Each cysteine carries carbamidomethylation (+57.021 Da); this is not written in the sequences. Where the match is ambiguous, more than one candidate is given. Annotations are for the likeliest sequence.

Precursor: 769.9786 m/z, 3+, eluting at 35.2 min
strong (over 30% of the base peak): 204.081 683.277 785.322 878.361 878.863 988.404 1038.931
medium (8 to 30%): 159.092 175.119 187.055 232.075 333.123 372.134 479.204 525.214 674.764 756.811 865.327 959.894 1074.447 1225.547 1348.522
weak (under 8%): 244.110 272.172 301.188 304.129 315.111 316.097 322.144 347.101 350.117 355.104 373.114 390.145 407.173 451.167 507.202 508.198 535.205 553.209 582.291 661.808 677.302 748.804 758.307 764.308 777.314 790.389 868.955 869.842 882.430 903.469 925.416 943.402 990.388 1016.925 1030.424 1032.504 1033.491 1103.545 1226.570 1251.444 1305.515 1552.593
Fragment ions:
| m/z | ion |
|---|---|
| 159.092 | imm(W) |
| 175.119 | y1 |
| 204.081 | a2 |
| 232.075 | b2 |
| 244.110 | int WG |
| 315.111 | b3-H2O |
| 333.123 | b3 |
| 372.134 | b4-H2O |
| 390.145 | b4 |
| 407.173 | int GYW |
| 479.204 | y4 |
| 525.214 | a5 |
| 553.209 | b5 |
| 674.764 | y11-NH3++ |
| 683.277 | y11++ |
| 756.811 | y12++ |
| 758.307 | int PSCRPC |
| 764.308 | precursor-NH3+++ |
| 785.322 | y13++ |
| 865.327 | y7 |
| 869.842 | y14-NH3++ |
| 878.361 | y14++ |
| 878.863 | y14++ 13C |
| 959.894 | y15++ |
| 988.404 | y16++ |
| 1030.424 | y17-NH3++ |
| 1038.931 | y17++ |
| 1074.447 | y18++ |
| 1348.522 | y11-NH3 |
Best match: CATGYWGFPSCRPCECSGR, confident, 99%
Formula: C95H138N30O30S4 | Calculated mass: 2306.9078 Da | Mass error: +2.7 ppm | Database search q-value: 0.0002 | Stretches of unproven order: P9-R12, P13-E15, C16-G18

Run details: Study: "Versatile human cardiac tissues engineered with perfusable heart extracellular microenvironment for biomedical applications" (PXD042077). The sample analysed here came from Sus scrofa domesticus. Conditions of this sample: material: decellularized heart extracellular matrix hydrogel. The proteins underwent trypsin digestion. Tandem mass spectra were obtained on Q Exactive HF by means of HCD fragmentation.